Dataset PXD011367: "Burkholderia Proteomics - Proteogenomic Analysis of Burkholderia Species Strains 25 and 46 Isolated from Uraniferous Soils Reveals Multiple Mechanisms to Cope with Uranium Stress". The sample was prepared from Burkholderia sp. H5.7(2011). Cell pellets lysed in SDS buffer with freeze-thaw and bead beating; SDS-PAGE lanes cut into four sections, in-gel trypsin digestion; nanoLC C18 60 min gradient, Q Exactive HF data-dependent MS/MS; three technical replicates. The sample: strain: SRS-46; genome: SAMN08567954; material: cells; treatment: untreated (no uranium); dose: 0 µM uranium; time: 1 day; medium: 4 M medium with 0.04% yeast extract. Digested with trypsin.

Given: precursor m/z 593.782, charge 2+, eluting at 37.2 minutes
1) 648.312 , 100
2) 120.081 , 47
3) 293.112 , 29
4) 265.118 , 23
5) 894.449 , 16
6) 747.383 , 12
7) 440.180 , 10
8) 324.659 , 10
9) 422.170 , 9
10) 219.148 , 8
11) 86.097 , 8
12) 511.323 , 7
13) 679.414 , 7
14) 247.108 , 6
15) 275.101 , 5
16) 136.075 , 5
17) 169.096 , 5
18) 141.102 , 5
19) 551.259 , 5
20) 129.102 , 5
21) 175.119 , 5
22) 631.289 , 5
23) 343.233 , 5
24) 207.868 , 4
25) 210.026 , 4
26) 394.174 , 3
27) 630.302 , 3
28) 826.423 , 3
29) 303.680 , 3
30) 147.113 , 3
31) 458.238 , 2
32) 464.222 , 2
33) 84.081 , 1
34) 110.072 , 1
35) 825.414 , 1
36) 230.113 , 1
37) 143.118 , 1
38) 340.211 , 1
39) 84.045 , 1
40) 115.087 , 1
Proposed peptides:
- EYFVPSMSAR [firm]
PTMs: none | Chemical formula: C53H79N13O16S | Theoretical neutral mass: 1185.5488 Da | Bonds covered: 6 of 9 | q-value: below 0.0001 | Observed mass: 1185.549 Da
Fragment annotation: 175.12 is y1, 464.22 is y4, 551.26 is y5, 648.31 is y6, 324.66 is y6²⁺, 747.38 is y7, 894.45 is y8, 293.11 is b2, 440.18 is b3, 630.30 is y6-H2O, 631.29 is y6-NH3, 275.10 is b2-H2O, 422.17 is b3-H2O, 265.12 is a2, 84.05 is imm(E-H2O), 120.08 is imm(F), 136.08 is imm(Y)